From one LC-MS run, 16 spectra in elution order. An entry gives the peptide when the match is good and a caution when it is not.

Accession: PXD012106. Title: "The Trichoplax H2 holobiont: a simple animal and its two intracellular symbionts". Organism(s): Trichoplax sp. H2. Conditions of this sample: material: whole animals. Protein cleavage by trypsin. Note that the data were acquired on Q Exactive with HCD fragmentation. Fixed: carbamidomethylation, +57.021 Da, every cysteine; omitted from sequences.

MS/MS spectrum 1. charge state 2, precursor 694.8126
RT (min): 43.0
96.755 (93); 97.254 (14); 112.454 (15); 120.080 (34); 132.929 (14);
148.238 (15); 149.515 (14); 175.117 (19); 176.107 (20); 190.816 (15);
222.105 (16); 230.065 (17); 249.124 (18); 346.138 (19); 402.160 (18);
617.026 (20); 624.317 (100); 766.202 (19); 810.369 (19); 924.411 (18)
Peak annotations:
120.080 F immonium
175.117 y1
249.124 b2
346.138 b3-H2O
402.160 internal-DTNA
624.317 y6
810.369 y8
924.411 y9
Best hit: FTDTNADPHSAGR (prob. 90%)
Formula: C57H85N19O22
Monoisotopic mass: 1387.6117 Da
Protein match: Fatty acid desaturase domain-containing protein (TRIADDRAFT_51148, B3SCI4)
Protein positions: 124-136

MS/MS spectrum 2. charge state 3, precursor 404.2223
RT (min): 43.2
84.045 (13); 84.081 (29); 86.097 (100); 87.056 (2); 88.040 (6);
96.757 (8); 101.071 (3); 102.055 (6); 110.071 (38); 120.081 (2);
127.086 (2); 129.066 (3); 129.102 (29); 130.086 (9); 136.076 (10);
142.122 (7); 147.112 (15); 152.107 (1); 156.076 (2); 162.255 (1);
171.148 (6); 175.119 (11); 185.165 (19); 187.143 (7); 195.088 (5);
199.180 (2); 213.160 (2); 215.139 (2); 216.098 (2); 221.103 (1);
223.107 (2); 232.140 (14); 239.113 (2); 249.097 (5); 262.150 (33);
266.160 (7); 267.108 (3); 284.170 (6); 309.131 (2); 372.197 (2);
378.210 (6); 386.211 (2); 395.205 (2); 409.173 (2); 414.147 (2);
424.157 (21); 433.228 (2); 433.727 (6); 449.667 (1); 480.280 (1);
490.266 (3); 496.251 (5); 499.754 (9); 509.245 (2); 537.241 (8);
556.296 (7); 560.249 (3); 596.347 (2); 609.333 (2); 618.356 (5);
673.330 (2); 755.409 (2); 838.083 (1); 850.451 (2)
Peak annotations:
84.045 Q-NH3 immonium
84.081 K-NH3 immonium
86.097 L/I immonium
88.040 D immonium
101.071 Q immonium
110.071 H immonium
175.119 y1
185.165 a2
213.160 b2
262.150 y2
266.160 internal-HK
378.210 y6 2+
433.727 y7-NH3 2+
490.266 y4
499.754 y8 2+
509.245 internal-DQHK
556.296 y9 2+
618.356 y5
755.409 y6
Best hit: VLDQHKLDSR (prob. 99%)
Formula: C51H87N17O17
Monoisotopic mass: 1209.6466 Da
Protein match: FERM domain-containing protein (TRIADDRAFT_25177, B3RY21)
Protein positions: 153-162

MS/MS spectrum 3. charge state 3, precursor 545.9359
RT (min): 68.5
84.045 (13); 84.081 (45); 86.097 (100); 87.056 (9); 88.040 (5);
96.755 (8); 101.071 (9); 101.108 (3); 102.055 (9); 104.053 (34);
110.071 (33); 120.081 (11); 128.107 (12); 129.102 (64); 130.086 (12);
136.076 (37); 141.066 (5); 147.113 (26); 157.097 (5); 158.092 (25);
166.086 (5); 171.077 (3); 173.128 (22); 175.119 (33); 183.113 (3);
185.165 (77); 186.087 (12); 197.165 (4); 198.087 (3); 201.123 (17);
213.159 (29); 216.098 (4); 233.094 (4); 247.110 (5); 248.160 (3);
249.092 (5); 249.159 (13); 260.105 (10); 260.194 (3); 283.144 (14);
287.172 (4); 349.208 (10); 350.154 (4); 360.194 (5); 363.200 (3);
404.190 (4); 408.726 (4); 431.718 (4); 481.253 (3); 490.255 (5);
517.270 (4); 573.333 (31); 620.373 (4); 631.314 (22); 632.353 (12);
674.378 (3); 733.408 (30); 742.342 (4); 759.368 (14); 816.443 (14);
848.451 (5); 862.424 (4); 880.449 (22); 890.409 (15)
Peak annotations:
86.097 L/I immonium
87.056 a1
158.092 a2
175.119 y1
186.087 b2
198.087 internal-AGS-H2O
216.098 internal-AGS
287.172 y5 2+
573.333 y5
674.378 y6
848.451 y8
Best hit: NAGSATNTASSTPTLSR (prob. 90%)
Formula: C64H110N22O28
Monoisotopic mass: 1634.7860 Da
Protein match: Enhancer of mRNA-decapping protein 4 WD40 repeat region domain-containing protein (TRIADDRAFT_59925, B3S6T8)
Protein positions: 973-989
Likely co-fragmented peptide: IVM[Oxidation]TSPVTTK/2 at m/z 546.80, with y1 147.113, b2 213.159, y2 248.160, y3 349.208, b3 360.194, y7 733.408, y8 880.449

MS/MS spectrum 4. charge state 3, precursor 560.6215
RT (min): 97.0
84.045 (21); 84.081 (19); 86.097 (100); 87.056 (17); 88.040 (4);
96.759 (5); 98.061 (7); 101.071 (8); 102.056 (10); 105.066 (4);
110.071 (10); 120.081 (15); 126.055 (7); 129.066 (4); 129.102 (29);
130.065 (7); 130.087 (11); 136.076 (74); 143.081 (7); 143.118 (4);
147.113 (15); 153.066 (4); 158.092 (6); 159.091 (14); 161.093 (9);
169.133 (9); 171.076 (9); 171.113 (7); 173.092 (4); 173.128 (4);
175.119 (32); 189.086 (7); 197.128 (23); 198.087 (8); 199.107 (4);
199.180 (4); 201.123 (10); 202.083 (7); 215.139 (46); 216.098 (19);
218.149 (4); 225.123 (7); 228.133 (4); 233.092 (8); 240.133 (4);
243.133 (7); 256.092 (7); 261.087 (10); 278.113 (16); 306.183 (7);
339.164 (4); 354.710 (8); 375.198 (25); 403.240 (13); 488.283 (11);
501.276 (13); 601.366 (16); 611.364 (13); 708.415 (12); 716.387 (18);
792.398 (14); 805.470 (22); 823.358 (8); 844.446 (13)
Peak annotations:
84.045 E-H2O immonium
84.081 K-NH3 immonium
86.097 L/I immonium
87.056 N immonium
102.056 a1
129.102 y1-H2O
130.087 y1-NH3
147.113 y1
159.091 W immonium
215.139 a2
225.123 b2-H2O
243.133 b2
306.183 y5 2+
354.710 y6 2+
403.240 y7 2+
611.364 y5
708.415 y6
805.470 y7
Best hit: ELSTSGWNPPPPNRK (prob. 90%)
Formula: C74H114N22O23
Monoisotopic mass: 1678.8427 Da
Protein match: Clu domain-containing protein (TRIADDRAFT_28748, B3S4I9)
Protein positions: 153-167

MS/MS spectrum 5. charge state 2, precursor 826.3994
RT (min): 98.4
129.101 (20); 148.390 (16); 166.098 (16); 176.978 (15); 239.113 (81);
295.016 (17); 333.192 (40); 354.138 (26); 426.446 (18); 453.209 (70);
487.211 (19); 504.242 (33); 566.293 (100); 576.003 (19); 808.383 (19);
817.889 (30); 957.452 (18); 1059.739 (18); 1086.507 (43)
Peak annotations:
129.101 y1-H2O
239.113 b2
354.138 b3
453.209 b4
487.211 y4-NH3
504.242 y4
566.293 b5
817.889 prec-NH3 2+
1086.507 y10
Best hit: HTDVIPDEAAVNQDK (prob. 90%)
Formula: C69H110N20O27
Monoisotopic mass: 1650.7849 Da
Protein match: Calcium-transporting ATPase (TRIADDRAFT_28963, B3S4L8)
Protein positions: 190-204

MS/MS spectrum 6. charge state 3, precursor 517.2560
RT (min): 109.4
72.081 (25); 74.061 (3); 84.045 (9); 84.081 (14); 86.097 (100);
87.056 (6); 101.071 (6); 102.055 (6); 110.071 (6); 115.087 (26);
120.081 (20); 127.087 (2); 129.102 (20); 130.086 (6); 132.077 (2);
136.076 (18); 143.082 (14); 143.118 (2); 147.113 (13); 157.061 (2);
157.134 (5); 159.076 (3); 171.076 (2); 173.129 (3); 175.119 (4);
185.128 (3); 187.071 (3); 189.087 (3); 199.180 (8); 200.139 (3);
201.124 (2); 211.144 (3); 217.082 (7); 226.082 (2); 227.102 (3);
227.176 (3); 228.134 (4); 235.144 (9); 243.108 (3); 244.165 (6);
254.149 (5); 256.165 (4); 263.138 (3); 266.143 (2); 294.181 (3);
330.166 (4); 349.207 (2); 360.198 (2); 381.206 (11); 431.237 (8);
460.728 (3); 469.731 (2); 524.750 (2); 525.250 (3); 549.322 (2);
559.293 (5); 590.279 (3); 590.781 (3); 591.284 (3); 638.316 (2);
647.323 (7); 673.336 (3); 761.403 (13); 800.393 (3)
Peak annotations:
72.081 V immonium
84.045 E-H2O immonium
86.097 L/I immonium
87.056 N immonium
102.055 E immonium
136.076 Y immonium
175.119 y1
235.144 a2
243.108 internal-NGA
263.138 b2
330.166 internal-SEI
360.198 y3
431.237 y4
559.293 y6
673.336 y7
Best hit: YVSEIVGENGAANAR (prob. 90%)
Formula: C65H104N20O24
Monoisotopic mass: 1548.7532 Da
Protein match: Phosphotransferase (TRIADDRAFT_50939, B3S8Y6)
Protein positions: 291-305

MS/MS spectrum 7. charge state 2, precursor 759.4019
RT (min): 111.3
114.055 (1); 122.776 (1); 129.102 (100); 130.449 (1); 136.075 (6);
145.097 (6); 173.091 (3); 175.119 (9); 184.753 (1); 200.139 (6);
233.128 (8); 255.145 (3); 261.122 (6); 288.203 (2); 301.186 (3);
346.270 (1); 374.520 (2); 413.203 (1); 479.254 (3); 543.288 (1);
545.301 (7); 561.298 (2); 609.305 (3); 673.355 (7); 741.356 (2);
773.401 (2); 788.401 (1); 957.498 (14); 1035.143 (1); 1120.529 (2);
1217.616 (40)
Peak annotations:
136.075 Y immonium
145.097 a2
173.091 b2
175.119 y1
200.139 internal-AK
233.128 internal-PY-CO
261.122 internal-PY
301.186 b3
413.203 internal-PSID
479.254 y9 2+
543.288 b5-H2O
545.301 y5
561.298 b5
609.305 y11 2+
673.355 y12 2+
773.401 y7
957.498 y9
1217.616 y11
Best hit: TAKPYPSIDAAVER (prob. 90%)
Formula: C67H108N18O22
Monoisotopic mass: 1516.7886 Da
Protein match: AB hydrolase-1 domain-containing protein (TRIADDRAFT_56446, B3RY59)
Protein positions: 174-187

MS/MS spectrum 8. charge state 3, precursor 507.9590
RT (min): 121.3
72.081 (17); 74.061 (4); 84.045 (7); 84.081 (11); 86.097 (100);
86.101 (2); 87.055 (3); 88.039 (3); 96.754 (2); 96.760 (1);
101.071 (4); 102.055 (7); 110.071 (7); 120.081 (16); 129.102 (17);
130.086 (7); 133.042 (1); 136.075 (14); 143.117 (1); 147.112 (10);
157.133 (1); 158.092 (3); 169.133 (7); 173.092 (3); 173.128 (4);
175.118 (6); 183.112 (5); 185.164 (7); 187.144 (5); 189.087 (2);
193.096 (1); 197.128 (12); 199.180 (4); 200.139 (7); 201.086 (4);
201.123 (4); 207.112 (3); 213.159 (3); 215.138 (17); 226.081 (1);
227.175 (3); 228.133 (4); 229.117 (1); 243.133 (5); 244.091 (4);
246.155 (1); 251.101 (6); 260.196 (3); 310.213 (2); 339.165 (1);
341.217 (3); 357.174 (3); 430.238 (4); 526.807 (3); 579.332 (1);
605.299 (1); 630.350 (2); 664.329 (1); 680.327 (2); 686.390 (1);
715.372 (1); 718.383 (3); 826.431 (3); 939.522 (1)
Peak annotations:
74.061 y1 2+
84.045 E-H2O immonium
84.081 K-NH3 immonium
86.097 L/I immonium
87.055 N immonium
88.039 D immonium
102.055 E immonium
110.071 H immonium
129.102 y1-H2O
130.086 y1-NH3
147.112 y1
199.180 internal-LL-CO
200.139 internal-NL-CO
201.123 internal-LD-CO
215.138 a2
226.081 internal-EN-H2O
227.175 internal-LL
228.133 internal-NL
229.117 internal-LD
243.133 b2
244.091 internal-EN
260.196 y2
339.165 b3-H2O
341.217 internal-NLL
357.174 b3
526.807 y9 2+
826.431 y7
939.522 y8
Best hit: LENLLLDKEGHIK (prob. 99%)
Formula: C68H116N18O21
Monoisotopic mass: 1520.8562 Da
Protein match: non-specific serine/threonine protein kinase (TRIADDRAFT_51134, B3SCA2)
Protein positions: 283-295

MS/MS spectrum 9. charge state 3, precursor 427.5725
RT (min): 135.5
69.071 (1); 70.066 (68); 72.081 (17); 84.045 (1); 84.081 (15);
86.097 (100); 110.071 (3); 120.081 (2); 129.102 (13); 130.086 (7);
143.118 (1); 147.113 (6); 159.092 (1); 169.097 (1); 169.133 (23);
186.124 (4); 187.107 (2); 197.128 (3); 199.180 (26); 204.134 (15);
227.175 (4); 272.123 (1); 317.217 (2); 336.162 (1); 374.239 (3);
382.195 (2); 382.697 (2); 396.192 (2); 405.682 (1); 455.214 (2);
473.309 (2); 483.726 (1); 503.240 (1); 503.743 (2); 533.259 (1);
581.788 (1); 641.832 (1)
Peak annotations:
70.066 P immonium
72.081 V immonium
84.045 Q-NH3 immonium
84.081 K-NH3 immonium
86.097 L/I immonium
129.102 y1-H2O
130.086 y1-NH3
147.113 y1
169.097 internal-PA
169.133 internal-PV-CO
197.128 internal-PV
199.180 internal-LI-CO
227.175 internal-LI
Best hit: GPLIQPVPATCK (prob. 60%) / other (prob. 40%)

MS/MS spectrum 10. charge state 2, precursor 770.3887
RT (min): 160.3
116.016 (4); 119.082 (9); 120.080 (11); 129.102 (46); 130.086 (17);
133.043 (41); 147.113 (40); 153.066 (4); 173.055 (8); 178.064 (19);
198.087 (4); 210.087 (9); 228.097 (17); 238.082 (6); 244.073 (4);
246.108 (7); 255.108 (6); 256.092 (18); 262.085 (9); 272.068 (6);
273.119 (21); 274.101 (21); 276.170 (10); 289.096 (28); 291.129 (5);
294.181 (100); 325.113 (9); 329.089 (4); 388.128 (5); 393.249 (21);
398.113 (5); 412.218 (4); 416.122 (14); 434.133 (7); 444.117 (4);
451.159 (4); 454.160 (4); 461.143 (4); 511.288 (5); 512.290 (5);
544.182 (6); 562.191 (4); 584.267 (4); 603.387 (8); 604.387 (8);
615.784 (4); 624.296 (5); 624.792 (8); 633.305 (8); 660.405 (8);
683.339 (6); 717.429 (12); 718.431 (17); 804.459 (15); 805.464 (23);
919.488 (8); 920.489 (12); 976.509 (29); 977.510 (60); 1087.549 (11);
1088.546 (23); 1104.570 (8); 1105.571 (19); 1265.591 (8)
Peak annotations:
120.080 F immonium
129.102 y1-H2O
130.086 y1-NH3
133.043 C(cam) immonium
147.113 y1
Best hit: KIESLELSDCFAK (prob. 55%) / other (prob. 45%)
Likely co-fragmented peptide: DGTCQGDSGGPLVFK/2 at m/z 769.35, with b2 173.055, b3 274.101, y2 294.181, y3 393.249, b4 434.133, b5 562.191, y5 603.387, y6 660.405, y7 717.429, y8 804.459, y9 919.488, y10 976.509, y11 1104.570

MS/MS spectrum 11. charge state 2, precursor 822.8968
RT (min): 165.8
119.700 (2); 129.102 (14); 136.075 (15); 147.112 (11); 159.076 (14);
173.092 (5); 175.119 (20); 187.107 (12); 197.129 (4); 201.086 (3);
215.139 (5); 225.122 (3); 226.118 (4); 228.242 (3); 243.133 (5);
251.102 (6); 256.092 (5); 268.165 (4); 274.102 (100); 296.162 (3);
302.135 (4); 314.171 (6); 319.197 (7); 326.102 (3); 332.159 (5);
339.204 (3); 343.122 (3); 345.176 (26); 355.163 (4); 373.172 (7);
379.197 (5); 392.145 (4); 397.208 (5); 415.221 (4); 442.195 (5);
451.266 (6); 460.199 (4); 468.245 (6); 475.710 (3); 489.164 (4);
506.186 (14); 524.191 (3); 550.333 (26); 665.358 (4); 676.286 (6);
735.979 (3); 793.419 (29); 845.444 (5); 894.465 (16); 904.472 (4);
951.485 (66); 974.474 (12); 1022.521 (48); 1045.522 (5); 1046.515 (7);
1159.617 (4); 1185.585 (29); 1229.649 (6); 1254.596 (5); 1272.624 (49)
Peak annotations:
136.075 Y immonium
159.076 b2
175.119 y1
187.107 internal-VS
251.102 internal-SY
256.092 b3-H2O
274.102 b3
302.135 internal-DVS
345.176 a4
355.163 b4-H2O
373.172 b4
442.195 b5-H2O
451.266 y3
460.199 b5
550.333 y4
665.358 y5
676.286 b7-H2O
793.419 y7
894.465 y8
951.485 y9
1022.521 y10
1185.585 y11
1254.596 y12-H2O
1272.624 y12
Best hit: TGDVSYAGTGADVYIR (prob. 99%)
Formula: C71H109N19O26
Monoisotopic mass: 1643.7791 Da
Protein match: PLAT domain-containing protein (TRIADDRAFT_64060, B3S1S4)
Protein positions: 370-385

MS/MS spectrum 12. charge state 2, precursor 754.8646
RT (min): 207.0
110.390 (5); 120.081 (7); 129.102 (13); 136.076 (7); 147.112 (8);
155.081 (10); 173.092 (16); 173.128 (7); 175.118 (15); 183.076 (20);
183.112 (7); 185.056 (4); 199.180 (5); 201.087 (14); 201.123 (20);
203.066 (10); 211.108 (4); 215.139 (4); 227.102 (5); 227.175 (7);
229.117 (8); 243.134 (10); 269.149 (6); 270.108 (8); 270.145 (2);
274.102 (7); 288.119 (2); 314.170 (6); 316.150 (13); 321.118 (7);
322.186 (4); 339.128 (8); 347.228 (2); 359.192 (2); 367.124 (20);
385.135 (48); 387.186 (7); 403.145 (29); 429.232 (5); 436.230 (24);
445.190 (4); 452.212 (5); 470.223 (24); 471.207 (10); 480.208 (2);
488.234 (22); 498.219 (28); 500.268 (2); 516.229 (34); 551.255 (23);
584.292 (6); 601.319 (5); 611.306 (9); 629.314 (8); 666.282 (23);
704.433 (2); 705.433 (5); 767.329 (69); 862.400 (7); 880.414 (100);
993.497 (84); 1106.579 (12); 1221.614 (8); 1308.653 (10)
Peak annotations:
120.081 F immonium
173.092 a2
175.118 y1
183.076 b2-H2O
185.056 internal-SD-H2O
199.180 internal-II-CO
201.087 b2
201.123 internal-DI-CO
203.066 internal-SD
215.139 internal-LT
227.175 internal-II
229.117 internal-DI
270.108 b3-H2O
274.102 internal-ASD
288.119 b3
316.150 internal-SDI
322.186 y2
385.135 b4-H2O
387.186 internal-ASDI
403.145 b4
429.232 internal-SDII
436.230 y3
445.190 internal-LTDD
488.234 a5
498.219 b5-H2O
516.229 b5
551.255 y4
601.319 a6
611.306 y10 2+
629.314 b6
666.282 y5
767.329 y6
862.400 y7-H2O
880.414 y7
993.497 y8
1106.579 y9
1221.614 y10
Best hit: EASDIILTDDNFR (prob. 99%)
Formula: C64H101N17O25
Monoisotopic mass: 1507.7155 Da
Protein match: Calcium-transporting ATPase (TRIADDRAFT_25320, B3RY00)
Protein positions: 758-770

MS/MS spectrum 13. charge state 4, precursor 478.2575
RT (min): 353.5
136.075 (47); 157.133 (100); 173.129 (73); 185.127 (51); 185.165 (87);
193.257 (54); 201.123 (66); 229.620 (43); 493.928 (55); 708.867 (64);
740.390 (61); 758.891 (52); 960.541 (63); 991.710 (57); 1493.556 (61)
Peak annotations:
173.129 a2
201.123 b2
493.928 y13 3+
740.390 y13 2+
960.541 y8
Best hit: LSVMHGDPLSIKENIEK (prob. 60%) / other (prob. 40%)

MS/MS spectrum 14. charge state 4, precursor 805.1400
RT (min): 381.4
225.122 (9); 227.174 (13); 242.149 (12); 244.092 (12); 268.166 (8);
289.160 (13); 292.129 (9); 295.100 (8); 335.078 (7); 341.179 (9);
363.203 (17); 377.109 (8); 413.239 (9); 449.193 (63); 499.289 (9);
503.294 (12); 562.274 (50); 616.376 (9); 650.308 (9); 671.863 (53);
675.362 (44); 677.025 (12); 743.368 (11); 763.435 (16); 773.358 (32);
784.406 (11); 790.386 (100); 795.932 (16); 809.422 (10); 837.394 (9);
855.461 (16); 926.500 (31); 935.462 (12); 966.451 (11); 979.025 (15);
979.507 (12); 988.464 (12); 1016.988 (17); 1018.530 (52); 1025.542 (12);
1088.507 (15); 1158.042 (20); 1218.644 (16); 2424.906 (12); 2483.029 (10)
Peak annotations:
227.174 internal-LL
242.149 internal-GIA
244.092 internal-NE
289.160 y2
377.109 internal-CTD
449.193 y3
562.274 y4
675.362 y5
773.358 y6-NH3
784.406 b15-H2O 2+
790.386 y6
855.461 b8
926.500 b9
966.451 y16 2+
1016.988 y17 2+
1088.507 y18-NH3 2+
1158.042 b21 2+
Best hit: VKDVNEGIAVCTDALKENENDIDLLCNR (prob. 90%)
Formula: C132H221N39O50S2
Monoisotopic mass: 3216.5391 Da
Protein match: J domain-containing protein (TRIADDRAFT_32828, B3SBM6)
Protein positions: 313-340

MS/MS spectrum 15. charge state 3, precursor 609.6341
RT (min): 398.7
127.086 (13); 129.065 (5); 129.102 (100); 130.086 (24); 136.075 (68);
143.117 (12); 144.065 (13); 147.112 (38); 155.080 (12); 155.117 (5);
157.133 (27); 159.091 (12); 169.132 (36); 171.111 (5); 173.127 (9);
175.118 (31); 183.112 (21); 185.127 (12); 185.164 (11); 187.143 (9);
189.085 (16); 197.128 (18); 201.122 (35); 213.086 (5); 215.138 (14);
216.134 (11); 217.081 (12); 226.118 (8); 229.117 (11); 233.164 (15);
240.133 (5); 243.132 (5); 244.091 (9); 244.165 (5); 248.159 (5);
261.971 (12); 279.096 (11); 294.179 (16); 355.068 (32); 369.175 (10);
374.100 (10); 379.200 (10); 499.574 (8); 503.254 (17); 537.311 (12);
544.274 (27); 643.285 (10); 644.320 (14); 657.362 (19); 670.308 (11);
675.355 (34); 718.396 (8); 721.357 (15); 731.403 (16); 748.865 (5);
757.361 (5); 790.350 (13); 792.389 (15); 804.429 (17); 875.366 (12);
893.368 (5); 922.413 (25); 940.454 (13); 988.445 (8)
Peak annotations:
129.102 y1-H2O
130.086 y1-NH3
136.075 Y immonium
147.112 y1
183.112 b2-NH3
248.159 y2
379.200 y3
644.320 b6
721.357 y6
792.389 y7
922.413 b8
Best hit: KADDTLYDIAQDVMTK (prob. 90%)
Formula: C78H127N19O29S
Monoisotopic mass: 1825.8768 Da
Protein match: Dynein axonemal heavy chain 12 (TRIADDRAFT_25541, B3RXX9)
Protein positions: 3580-3595

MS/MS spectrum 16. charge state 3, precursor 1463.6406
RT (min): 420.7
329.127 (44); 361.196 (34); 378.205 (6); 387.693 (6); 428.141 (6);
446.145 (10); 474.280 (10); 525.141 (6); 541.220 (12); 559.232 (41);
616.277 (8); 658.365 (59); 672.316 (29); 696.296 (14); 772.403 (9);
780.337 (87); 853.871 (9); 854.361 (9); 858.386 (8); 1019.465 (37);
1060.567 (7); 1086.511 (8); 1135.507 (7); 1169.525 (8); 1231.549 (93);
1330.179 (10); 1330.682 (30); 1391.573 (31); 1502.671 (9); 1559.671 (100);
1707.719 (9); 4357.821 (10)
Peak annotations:
329.127 internal-PAC
361.196 y2
474.280 y3
559.232 y9-NH3 2+
616.277 y10 2+
658.365 y5
672.316 b7
696.296 y11 2+
772.403 y6
780.337 y13 2+
853.871 y14 2+
1019.465 y8
1086.511 b10
1231.549 y10
1391.573 y11
1559.671 y13
Best hit: DGTGELVWDLTQYDFQQQLDDNTFPACPDSCNPSLWR (prob. 60%) / DGTGEVLWDLTQYDFQQQLDDNTFPACPDSCNPSLWR (prob. 30%)
Two adjacent residues could be the other way round.